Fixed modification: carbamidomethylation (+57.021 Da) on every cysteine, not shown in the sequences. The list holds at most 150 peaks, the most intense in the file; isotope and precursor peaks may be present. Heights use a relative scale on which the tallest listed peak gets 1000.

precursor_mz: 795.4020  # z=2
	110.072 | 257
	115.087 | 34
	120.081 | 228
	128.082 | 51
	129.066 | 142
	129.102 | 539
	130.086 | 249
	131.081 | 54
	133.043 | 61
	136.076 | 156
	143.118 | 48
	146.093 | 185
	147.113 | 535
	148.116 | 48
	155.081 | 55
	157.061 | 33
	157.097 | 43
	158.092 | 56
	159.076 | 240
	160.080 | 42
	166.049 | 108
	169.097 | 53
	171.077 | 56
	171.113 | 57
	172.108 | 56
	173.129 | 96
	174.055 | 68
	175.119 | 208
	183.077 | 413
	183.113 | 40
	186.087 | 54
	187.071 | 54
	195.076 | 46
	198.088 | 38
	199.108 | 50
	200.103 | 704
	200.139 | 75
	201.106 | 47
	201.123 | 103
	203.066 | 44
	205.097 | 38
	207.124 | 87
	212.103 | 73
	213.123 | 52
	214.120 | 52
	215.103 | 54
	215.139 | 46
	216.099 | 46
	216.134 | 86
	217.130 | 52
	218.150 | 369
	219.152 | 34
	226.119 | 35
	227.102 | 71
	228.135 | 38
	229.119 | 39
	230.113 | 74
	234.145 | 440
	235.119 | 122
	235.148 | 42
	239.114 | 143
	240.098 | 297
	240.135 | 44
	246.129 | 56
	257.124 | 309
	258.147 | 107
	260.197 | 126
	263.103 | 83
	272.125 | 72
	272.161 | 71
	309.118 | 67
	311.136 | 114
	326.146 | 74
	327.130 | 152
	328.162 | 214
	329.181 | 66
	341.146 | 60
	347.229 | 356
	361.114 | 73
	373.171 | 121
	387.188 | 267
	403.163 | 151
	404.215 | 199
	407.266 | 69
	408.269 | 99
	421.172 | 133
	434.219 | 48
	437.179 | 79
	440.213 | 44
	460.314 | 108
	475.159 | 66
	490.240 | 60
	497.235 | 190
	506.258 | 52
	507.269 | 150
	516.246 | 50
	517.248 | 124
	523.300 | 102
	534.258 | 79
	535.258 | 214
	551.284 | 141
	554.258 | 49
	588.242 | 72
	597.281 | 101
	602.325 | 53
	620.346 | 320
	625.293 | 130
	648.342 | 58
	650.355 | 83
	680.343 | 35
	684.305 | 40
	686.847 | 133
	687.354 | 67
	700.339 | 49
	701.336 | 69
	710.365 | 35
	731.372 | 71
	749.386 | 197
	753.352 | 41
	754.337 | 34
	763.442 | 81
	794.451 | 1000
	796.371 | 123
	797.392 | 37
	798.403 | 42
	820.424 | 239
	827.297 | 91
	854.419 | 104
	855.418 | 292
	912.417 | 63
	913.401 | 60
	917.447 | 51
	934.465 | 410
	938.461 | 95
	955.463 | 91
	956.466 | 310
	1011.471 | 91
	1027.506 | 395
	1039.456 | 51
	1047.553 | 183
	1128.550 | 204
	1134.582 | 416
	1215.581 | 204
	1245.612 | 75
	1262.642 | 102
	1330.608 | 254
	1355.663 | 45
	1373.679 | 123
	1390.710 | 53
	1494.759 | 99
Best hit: AQQQSLNAECILSK (0.99)
Molecular formula: C65H112N20O24S; Calculated monoisotopic mass: 1588.7879 Da; Error: +1.0 ppm; Intensity explained: 35%; Cleavages seen: 12 of 13; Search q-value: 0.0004; Neutral mass: 1588.789 Da
What each peak is: 129.102 y1-H2O; 130.086 y1-NH3; 133.043 imm(C(cam)); 147.113 y1; 148.116 y1+i; 172.108 a2; 183.077 b2-NH3; 200.103 b2; 201.106 b2+i; 216.134 y2-H2O; 234.145 y2; 235.148 y2+i; 311.136 b3-NH3; 328.162 b3; 329.181 internal QSL; 347.229 y3; 403.163 internal ECI; 460.314 y4; 475.159 internal NAEC; 516.246 internal ECIL; 620.346 y5; 686.847 y12-H2O^2; 687.354 y12-H2O^2+i; 731.372 y6-H2O; 749.386 y6; 753.352 b7-NH3; 820.424 y7; 917.447 y8-NH3; 934.465 y8; 1047.553 y9; 1134.582 y10; 1245.612 y11-NH3; 1262.642 y11; 1373.679 y12-NH3; 1390.710 y12

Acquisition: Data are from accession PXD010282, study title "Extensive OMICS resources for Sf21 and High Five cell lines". Species listed for the study: Spodoptera frugiperda and Trichoplusia ni. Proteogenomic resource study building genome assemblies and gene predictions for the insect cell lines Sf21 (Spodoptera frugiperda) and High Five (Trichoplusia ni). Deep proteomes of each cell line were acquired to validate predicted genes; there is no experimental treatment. Recorded for this sample: strain: Sf21; material: cells; extract: tryptic peptides, high pH reversed-phase prefractionated; method: MaxQuant Andromeda peak list, HCD FTMS. Protease used: trypsin. Processing: isotope clusters collapsed and converted to charge 1; other peaks left as measured.